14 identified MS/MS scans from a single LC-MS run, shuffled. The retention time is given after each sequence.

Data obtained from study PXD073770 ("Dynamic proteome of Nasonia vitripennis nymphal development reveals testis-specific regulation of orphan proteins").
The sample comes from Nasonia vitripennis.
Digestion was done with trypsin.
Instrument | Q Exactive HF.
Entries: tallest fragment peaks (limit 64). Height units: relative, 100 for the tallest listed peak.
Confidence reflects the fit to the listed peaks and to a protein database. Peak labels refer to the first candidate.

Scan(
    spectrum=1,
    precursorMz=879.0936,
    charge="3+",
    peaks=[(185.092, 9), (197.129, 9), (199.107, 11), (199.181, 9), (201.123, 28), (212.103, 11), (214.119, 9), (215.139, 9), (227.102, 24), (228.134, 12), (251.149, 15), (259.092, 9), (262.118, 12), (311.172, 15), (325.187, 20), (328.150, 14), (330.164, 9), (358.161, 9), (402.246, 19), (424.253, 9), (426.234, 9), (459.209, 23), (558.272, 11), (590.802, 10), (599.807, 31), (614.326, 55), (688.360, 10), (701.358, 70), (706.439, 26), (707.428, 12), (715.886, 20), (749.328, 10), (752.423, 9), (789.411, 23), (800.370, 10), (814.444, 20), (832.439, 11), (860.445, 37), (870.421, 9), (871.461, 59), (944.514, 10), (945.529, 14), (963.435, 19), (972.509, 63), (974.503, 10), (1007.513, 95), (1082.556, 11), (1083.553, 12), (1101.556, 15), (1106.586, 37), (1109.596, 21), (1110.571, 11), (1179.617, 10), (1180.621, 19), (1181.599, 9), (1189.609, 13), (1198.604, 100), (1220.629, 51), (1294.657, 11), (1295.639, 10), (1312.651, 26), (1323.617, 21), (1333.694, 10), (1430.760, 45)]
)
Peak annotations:
  402.246 y(3)
  614.326 y(5)
  701.358 y(6)
  814.444 y(7)
  871.461 y(8)
  972.509 y(9)
  1101.556 y(10)
  1198.604 y(11)
  599.807 y(11)++
  1312.651 y(12)
  201.123 b(2)
  330.164 b(3)
  459.209 b(4)
  558.272 b(5)
  800.370 b(7)
  963.435 b(8)
  1323.617 b(11)
  1083.553 y(10)-H2O
  590.802 y(11)-H2O++
  185.092 int(SP)
  199.107 int(PE-CO)
  212.103 int(NP)
  214.119 int(NV)
  227.102 int(PE)
  228.134 int(VQ)
  259.092 int(EE)
  262.118 int(FN)
  311.172 int(VNP)
  328.150 int(PET)
  358.161 int(VEE)
Peptide matches:
#1 TVEEVQNYFNVNPETGLSPDQVR, firm
Recorded at 79.0 min

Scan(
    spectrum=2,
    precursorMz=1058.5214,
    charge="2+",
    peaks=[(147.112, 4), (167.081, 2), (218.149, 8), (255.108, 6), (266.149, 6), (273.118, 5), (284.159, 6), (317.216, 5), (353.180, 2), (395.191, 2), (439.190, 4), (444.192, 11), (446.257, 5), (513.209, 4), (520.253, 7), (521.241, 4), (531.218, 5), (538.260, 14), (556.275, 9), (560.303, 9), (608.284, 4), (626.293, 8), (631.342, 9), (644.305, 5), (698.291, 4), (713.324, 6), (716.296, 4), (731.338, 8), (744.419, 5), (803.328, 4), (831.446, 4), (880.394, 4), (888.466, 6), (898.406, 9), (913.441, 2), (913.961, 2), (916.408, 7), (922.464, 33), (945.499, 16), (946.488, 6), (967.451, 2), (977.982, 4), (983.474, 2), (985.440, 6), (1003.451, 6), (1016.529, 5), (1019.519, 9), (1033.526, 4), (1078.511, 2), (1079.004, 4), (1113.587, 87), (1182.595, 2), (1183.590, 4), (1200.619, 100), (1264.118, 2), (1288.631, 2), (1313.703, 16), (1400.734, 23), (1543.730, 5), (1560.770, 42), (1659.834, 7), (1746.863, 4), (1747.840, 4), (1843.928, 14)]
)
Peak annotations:
  147.112 y(1)
  218.149 y(2)
  317.216 y(3)
  446.257 y(4)
  560.303 y(5)
  631.342 y(6)
  744.419 y(7)
  831.446 y(8)
  888.466 y(9)
  945.499 y(10)
  1016.529 y(11)
  1113.587 y(12)
  1200.619 y(13)
  1313.703 y(14)
  1400.734 y(15)
  1560.770 y(16)
  1659.834 y(17)
  1746.863 y(18)
  1843.928 y(19)
  922.464 y(19)++
  273.118 b(3)
  556.275 b(6)
  716.296 b(7)
  803.328 b(8)
  916.408 b(9)
  1003.451 b(10)
  1182.595 y(13)-H2O
  1183.590 y(13)-NH3
  1543.730 y(16)-NH3
  913.441 y(19)-H2O++
  913.961 y(19)-NH3++
  977.982 y(20)-NH3++
  255.108 b(3)-H2O
  439.190 b(5)-H2O
  538.260 b(6)-H2O
  698.291 b(7)-H2O
  898.406 b(9)-H2O
  985.440 b(10)-H2O
  266.149 int(PSV-H2O)
  284.159 int(PSV)
  444.192 int(PSVC[Carbamidomethyl])
  531.218 int(PSVC[Carbamidomethyl]S)
  644.305 int(PSVC[Carbamidomethyl]SI)
Peptide matches:
#1 GSQPSVC[Carbamidomethyl]SISPAGGSLANEVAK, firm
Recorded at 56.7 min

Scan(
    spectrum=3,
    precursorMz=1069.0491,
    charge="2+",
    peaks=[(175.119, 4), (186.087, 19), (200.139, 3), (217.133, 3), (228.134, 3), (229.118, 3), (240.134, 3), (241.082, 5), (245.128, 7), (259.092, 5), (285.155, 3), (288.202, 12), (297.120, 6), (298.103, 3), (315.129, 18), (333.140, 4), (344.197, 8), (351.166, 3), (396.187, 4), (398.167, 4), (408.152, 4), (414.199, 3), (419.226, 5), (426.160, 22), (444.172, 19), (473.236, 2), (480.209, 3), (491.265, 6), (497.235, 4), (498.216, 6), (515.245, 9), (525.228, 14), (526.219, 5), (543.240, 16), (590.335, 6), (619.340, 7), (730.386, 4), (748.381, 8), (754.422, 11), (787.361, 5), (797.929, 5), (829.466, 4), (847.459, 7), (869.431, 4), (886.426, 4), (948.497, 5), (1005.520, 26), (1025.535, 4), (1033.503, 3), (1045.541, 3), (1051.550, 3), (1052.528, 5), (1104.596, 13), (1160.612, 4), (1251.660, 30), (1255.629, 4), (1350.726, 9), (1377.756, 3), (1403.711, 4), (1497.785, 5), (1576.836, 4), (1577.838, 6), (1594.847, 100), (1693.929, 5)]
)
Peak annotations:
  419.226 y(4)
  619.340 y(6)
  748.381 y(7)
  847.459 y(8)
  948.497 y(9)
  1005.520 y(10)
  1104.596 y(11)
  1251.660 y(12)
  1350.726 y(13)
  1497.785 y(14)
  1594.847 y(15)
  797.929 y(15)++
  1693.929 y(16)
  259.092 b(2)
  444.172 b(4)
  543.240 b(5)
  787.361 b(7)
  886.426 b(8)
  1033.503 b(9)
  200.139 y(2)-H2O
  1576.836 y(15)-H2O
  1577.838 y(15)-NH3
  241.082 b(2)-H2O
  298.103 b(3)-H2O
  426.160 b(4)-H2O
  525.228 b(5)-H2O
  526.219 b(5)-NH3
  515.245 a(5)
  186.087 int(GQ)
  217.133 int(PF-CO)
  228.134 int(QV)
  229.118 int(VE)
  245.128 int(PF)
  285.155 int(GQV)
  297.120 int(EGQ-H2O)
  315.129 int(EGQ)
  344.197 int(VPF)
  414.199 int(EGQV)
  491.265 int(PFVF)
  590.335 int(PFVFV)
Peptide matches:
#1 EEGQVPFVFVGTVESISNAK, firm
Recorded at 84.3 min

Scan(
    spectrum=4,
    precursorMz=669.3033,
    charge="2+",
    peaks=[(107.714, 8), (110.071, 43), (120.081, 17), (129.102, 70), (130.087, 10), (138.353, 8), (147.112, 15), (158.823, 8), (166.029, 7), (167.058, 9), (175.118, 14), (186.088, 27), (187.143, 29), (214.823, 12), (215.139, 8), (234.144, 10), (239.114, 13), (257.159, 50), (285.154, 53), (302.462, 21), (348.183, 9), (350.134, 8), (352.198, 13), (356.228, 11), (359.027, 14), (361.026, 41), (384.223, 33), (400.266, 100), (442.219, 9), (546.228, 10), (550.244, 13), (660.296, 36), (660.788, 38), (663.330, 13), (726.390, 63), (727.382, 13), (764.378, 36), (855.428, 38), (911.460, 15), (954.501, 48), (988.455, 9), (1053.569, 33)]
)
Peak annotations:
  147.112 y(1)
  234.144 y(2)
  348.183 y(3)
  550.244 y(5)
  663.330 y(6)
  764.378 y(7)
  988.455 y(9)
  350.134 b(3)
  129.102 y(1)-H2O
  130.087 y(1)-NH3
  442.219 y(8)-H2O++
  660.296 parent-H2O++
  660.788 parent-NH3++
  352.198 int(HTI)
  110.071 imm H
  120.081 imm F
Peptide matches:
#1 SDFSHTISDNSK, firm
Apparently also in the isolation window: AGGVVVEPNDPRK (2+), giving b(3) 186.088, b(4) 285.154, b(5) 384.223, y(3) 400.266, y(6) 726.390, y(7) 855.428, y(8) 954.501, y(9) 1053.569
Recorded at 22.6 min

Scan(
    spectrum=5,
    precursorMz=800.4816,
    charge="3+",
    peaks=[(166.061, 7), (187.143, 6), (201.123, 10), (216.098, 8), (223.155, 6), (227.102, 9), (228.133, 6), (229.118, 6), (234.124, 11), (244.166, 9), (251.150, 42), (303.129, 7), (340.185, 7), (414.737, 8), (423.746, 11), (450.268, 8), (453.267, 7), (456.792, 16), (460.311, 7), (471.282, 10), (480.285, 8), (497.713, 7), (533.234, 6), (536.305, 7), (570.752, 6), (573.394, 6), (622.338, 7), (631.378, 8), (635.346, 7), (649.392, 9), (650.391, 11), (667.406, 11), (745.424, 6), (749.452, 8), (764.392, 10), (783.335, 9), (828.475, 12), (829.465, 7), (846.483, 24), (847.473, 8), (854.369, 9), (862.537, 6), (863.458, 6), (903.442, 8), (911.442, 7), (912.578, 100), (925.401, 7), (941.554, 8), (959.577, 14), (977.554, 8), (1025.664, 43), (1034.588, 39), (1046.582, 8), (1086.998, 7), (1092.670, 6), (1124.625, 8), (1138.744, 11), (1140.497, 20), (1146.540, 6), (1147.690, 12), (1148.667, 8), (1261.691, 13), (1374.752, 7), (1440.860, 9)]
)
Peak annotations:
  460.311 y(4)
  573.394 y(5)
  912.578 y(8)
  456.792 y(8)++
  1025.664 y(9)
  1138.744 y(10)
  1440.860 y(13)
  941.554 y(17)++
  251.150 b(2)
  745.424 b(7)
  846.483 b(8)
  423.746 b(8)++
  959.577 b(9)
  480.285 b(9)++
  1046.582 b(10)
  1261.691 b(12)
  1374.752 b(13)
  828.475 b(8)-H2O
  829.465 b(8)-NH3
  414.737 b(8)-H2O++
  471.282 b(9)-H2O++
  622.338 b(12)-H2O++
  223.155 a(2)
  201.123 int(IS)
  216.098 int(NT)
  227.102 int(PE)
  228.133 int(LN)
  303.129 int(STN)
  340.185 int(LPE)
  453.267 int(ILPE)
  667.406 int(PEILTL)
Peptide matches:
#1 LHPVALNTISTNILPEILTLVK, firm
Apparently also in the isolation window: EHSDSNIAASAGLLGDLVTVFGVK (3+), giving y(4) 450.268, y(7) 749.452, y(8) 862.537, b(9) 925.401, y(10) 1034.588, b(12) 1140.497
Recorded at 88.7 min

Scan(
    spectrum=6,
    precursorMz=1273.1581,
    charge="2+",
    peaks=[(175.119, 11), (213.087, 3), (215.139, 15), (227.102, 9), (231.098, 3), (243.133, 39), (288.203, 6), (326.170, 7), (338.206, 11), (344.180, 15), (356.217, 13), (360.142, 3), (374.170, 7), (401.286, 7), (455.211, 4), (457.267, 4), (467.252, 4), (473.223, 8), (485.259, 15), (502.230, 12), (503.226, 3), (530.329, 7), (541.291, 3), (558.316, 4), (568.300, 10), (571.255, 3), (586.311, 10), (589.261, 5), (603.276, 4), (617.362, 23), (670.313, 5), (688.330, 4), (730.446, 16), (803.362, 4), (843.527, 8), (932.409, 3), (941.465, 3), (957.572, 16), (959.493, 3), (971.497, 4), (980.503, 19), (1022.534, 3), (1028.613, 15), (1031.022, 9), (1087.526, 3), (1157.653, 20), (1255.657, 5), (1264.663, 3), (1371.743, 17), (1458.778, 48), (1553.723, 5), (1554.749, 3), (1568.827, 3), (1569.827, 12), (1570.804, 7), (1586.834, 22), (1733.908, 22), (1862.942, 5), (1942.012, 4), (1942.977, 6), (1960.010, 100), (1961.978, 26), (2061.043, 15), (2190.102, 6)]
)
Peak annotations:
  175.119 y(1)
  288.203 y(2)
  401.286 y(3)
  530.329 y(4)
  617.362 y(5)
  730.446 y(6)
  843.527 y(7)
  957.572 y(8)
  1028.613 y(9)
  1157.653 y(10)
  1371.743 y(12)
  1458.778 y(13)
  1586.834 y(14)
  1733.908 y(15)
  1862.942 y(16)
  1960.010 y(17)
  980.503 y(17)++
  2061.043 y(18)
  1031.022 y(18)++
  2190.102 y(19)
  243.133 b(2)
  356.217 b(3)
  485.259 b(4)
  586.311 b(5)
  1087.526 b(9)
  1255.657 y(11)-NH3
  1568.827 y(14)-H2O
  1942.977 y(17)-NH3
  971.497 y(17)-H2O++
  338.206 b(3)-H2O
  467.252 b(4)-H2O
  568.300 b(5)-H2O
  941.465 b(8)-H2O
  215.139 a(2)
  457.267 a(4)
  558.316 a(5)
  213.087 int(ET-H2O)
  227.102 int(PE)
  231.098 int(ET)
  326.170 int(IET-H2O)
  344.180 int(IET)
  374.170 int(PEF)
  502.230 int(PEFQ)
  589.261 int(PEFQS)
  688.330 int(PEFQSV)
Peptide matches:
#1 EIIETPEFQSVDEANLLSEIIR, firm
Recorded at 88.3 min

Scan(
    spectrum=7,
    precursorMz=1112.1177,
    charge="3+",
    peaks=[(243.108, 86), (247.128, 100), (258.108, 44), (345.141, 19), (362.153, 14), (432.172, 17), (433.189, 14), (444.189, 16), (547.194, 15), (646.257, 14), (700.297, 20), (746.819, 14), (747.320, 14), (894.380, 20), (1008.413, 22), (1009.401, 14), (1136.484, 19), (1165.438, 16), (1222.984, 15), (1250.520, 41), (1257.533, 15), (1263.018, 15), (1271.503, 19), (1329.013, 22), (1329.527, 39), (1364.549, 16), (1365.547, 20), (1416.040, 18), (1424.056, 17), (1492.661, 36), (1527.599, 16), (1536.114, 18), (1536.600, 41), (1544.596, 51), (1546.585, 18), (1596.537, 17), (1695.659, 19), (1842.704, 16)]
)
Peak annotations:
  247.128 y(2)
  362.153 y(3)
  433.189 y(4)
  1842.704 y(17)
  1546.585 y(28)++
  243.108 b(2)
  444.189 b(4)
  700.297 b(6)
  894.380 b(8)
  1008.413 b(9)
  1136.484 b(10)
  1250.520 b(11)
  1364.549 b(12)
  746.819 b(13)++
  1271.503 b(22)++
  1329.013 b(23)++
  1416.040 b(25)++
  1544.596 b(28)++
  1263.018 b(22)-NH3++
  1536.114 b(28)-NH3++
  258.108 int(AAD)
  747.320 b(13)++ iso1
  1365.547 b(12) iso1
Peptide matches:
#1 NQNSQQGHNQNNQSDNEDKM[Oxidation]DVDSSAADVE, firm
Recorded at 21.1 min

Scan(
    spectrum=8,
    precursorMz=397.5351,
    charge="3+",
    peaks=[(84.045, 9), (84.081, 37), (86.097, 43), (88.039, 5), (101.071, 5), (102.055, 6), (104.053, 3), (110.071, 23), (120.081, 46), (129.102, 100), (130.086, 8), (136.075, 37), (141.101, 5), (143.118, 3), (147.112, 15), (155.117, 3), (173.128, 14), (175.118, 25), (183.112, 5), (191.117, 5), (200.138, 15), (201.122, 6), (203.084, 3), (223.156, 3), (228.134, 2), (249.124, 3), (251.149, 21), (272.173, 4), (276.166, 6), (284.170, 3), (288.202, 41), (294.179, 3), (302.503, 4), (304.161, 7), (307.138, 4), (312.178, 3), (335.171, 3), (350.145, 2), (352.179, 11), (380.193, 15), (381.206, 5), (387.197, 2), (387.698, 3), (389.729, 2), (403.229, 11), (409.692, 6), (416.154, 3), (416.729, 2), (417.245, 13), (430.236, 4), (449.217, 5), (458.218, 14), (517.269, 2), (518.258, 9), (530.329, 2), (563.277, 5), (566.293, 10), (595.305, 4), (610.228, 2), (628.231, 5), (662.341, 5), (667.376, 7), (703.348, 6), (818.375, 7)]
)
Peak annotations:
  175.118 y(1)
  288.202 y(2)
  403.229 y(3)
  566.293 y(4)
  703.348 y(5)
  352.179 y(5)++
  818.375 y(6)
  409.692 y(6)++
  458.218 y(7)++
  276.166 b(2)
  449.217 y(7)-H2O++
  350.145 int(PDH)
  416.154 int(DHY)
  628.231 int(PDHYD)
  84.081 imm K-NH3
  86.097 imm L/I
  88.039 imm D
  110.071 imm H
  120.081 imm F
  136.075 imm Y
Peptide matches:
#1 FKPDHYDLR, firm
Recorded at 24.6 min

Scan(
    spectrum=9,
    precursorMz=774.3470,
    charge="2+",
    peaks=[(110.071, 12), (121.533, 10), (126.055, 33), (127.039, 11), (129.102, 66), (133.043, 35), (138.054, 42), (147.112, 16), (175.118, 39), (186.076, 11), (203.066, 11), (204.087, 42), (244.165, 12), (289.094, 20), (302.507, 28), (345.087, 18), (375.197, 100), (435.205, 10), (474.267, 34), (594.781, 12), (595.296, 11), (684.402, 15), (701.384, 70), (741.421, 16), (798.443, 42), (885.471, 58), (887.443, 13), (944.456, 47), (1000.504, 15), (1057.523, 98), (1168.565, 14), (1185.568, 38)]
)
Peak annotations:
  175.118 y(1)
  375.197 y(3)
  474.267 y(4)
  684.402 y(6)
  741.421 y(7)
  798.443 y(8)
  885.471 y(9)
  1000.504 y(10)
  1057.523 y(11)
  1185.568 y(12)
  203.066 b(2)
  1168.565 y(12)-NH3
  345.087 b(3)-H2O
  289.094 int(C[Carbamidomethyl]Q)
  133.043 imm C(cam)
Peptide matches:
#1 DSC[Carbamidomethyl]QGDSGGPLVAER, good
Recorded at 34.1 min

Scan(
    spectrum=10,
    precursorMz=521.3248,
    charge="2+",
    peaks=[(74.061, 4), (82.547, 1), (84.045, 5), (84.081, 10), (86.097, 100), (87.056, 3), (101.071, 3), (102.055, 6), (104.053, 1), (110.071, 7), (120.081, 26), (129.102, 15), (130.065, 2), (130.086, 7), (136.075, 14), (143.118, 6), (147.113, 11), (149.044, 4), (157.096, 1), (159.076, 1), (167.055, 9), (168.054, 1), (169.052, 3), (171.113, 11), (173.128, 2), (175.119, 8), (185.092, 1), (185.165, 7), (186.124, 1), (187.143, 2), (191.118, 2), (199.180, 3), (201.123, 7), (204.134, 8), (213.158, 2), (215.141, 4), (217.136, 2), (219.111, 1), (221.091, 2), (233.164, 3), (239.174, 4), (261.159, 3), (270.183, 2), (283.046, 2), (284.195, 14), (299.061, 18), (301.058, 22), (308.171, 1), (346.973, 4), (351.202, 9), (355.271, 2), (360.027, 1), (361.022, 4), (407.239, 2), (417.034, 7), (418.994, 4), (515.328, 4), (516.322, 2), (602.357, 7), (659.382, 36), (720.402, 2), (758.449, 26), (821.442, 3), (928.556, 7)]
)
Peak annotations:
  175.119 y(1)
  515.328 y(5)
  602.357 y(6)
  659.382 y(7)
  758.449 y(8)
  928.556 y(10)
  171.113 b(2)
  284.195 b(3)
  143.118 a(2)
  129.102 int(VG-CO)
  157.096 int(VG)
  185.165 int(IV-CO)
  213.158 int(IV)
  86.097 imm L/I
Peptide matches:
#1 IGIVGSGLIGR, firm
Recorded at 62.6 min

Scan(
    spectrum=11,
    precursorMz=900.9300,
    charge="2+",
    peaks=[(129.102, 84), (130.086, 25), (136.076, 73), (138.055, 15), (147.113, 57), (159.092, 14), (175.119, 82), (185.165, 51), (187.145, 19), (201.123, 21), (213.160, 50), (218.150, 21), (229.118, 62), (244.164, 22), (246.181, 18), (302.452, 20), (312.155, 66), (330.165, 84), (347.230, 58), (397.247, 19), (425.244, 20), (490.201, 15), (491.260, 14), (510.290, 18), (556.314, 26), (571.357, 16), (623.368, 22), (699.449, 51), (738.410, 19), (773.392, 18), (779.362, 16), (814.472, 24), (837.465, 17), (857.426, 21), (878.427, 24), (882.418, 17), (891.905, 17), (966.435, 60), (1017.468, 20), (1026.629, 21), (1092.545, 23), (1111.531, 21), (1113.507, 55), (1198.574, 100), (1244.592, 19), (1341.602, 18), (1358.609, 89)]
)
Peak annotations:
  147.113 y(1)
  246.181 y(2)
  347.230 y(3)
  510.290 y(4)
  623.368 y(5)
  738.410 y(6)
  837.465 y(7)
  1111.531 y(9)
  1198.574 y(10)
  1358.609 y(11)
  229.118 b(2)
  330.165 b(3)
  129.102 y(1)-H2O
  130.086 y(1)-NH3
  312.155 b(3)-H2O
  425.244 b(4)-H2O
  201.123 a(2)
  136.076 imm Y
Peptide matches:
#1 LDTLC[Carbamidomethyl]SNC[Carbamidomethyl]VDLYTVK, firm
Recorded at 65.5 min

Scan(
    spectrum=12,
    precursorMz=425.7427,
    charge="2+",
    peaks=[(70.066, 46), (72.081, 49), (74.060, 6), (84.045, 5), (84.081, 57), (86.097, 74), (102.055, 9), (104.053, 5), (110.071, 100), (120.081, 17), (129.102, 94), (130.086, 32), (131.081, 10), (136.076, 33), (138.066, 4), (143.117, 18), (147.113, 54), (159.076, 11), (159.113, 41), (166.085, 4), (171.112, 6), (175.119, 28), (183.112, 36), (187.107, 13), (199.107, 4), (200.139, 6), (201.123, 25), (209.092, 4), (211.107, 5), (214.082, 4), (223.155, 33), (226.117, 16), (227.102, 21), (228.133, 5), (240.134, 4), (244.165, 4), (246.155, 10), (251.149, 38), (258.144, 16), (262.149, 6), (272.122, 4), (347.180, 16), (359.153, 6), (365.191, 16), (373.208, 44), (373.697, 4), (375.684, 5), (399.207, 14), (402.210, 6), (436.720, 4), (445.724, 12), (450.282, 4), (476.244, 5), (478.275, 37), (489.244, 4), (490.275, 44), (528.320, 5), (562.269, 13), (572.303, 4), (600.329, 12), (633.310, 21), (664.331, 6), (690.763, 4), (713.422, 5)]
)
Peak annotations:
  147.113 y(1)
  373.208 y(3)
  600.329 y(5)
  713.422 y(6)
  251.149 b(2)
  365.191 b(3)
  478.275 b(4)
  129.102 y(1)-H2O
  130.086 y(1)-NH3
  258.144 y(2)-H2O
  347.180 b(3)-H2O
  223.155 a(2)
  450.282 a(4)
  199.107 int(PE-CO)
  200.139 int(LN-CO)
  209.092 int(PE-H2O)
  227.102 int(PE)
  228.133 int(LN)
  70.066 imm P
  84.045 imm E-H2O
  84.081 imm K-NH3
  86.097 imm L/I
  102.055 imm E
  110.071 imm H
Peptide matches:
#1 HLNLPEK, firm
Recorded at 19.9 min

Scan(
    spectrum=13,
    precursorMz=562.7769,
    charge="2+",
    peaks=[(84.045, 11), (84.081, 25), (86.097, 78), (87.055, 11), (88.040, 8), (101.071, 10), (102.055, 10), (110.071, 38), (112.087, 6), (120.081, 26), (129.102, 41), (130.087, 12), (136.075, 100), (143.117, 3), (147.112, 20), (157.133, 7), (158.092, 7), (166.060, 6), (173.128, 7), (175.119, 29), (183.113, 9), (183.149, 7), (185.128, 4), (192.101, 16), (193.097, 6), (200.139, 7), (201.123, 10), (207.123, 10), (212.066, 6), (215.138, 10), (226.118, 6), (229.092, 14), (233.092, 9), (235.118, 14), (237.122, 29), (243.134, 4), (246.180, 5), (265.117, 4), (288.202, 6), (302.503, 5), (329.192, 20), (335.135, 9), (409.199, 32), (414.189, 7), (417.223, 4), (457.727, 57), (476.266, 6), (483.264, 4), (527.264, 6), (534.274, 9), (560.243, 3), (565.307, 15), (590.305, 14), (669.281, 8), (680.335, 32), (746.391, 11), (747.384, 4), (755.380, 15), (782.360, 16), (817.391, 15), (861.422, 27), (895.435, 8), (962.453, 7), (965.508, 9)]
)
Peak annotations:
  175.119 y(1)
  288.202 y(2)
  565.307 y(4)
  680.335 y(5)
  817.391 y(6)
  409.199 y(6)++
  457.727 y(7)++
  560.243 b(5)
  158.092 y(1)-NH3
  193.097 b(2)-H2O
  84.045 a(1)
  183.113 a(2)
  207.123 int(PH-CO)
  235.118 int(PH)
  86.097 imm L/I
  87.055 imm N
  88.040 imm D
  101.071 imm Q
  110.071 imm H
  112.087 imm R-NH3
  136.075 imm Y
Peptide matches:
#1 [Gln->pyro-Glu]-QVPHDYNLR, firm
Recorded at 42.6 min

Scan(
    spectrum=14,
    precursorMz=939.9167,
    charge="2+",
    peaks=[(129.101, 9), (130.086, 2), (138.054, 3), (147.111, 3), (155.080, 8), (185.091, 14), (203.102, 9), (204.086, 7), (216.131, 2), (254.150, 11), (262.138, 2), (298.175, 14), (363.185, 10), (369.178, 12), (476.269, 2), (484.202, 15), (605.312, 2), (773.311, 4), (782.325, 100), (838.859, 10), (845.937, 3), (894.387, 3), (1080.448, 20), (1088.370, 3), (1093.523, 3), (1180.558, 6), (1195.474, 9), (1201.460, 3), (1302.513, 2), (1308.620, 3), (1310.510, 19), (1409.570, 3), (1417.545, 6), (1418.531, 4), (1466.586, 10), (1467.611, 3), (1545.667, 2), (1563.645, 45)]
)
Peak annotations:
  147.111 y(1)
  262.138 y(2)
  363.185 y(3)
  476.269 y(4)
  605.312 y(5)
  894.387 y(7)
  1080.448 y(9)
  1195.474 y(10)
  1310.510 y(11)
  1409.570 y(12)
  1466.586 y(13)
  1563.645 y(14)
  782.325 y(14)++
  838.859 y(15)++
  203.102 b(2)
  129.101 y(1)-H2O
  130.086 y(1)-NH3
  773.311 y(14)-H2O++
  185.091 b(2)-H2O
  298.175 b(3)-H2O
  155.080 int(PG)
  254.150 int(PGV)
  369.178 int(PGVD)
  484.202 int(PGVDD)
Peptide matches:
#1 TTIPGVDDGEEC[Carbamidomethyl]ELTDK, firm
Recorded at 55.5 min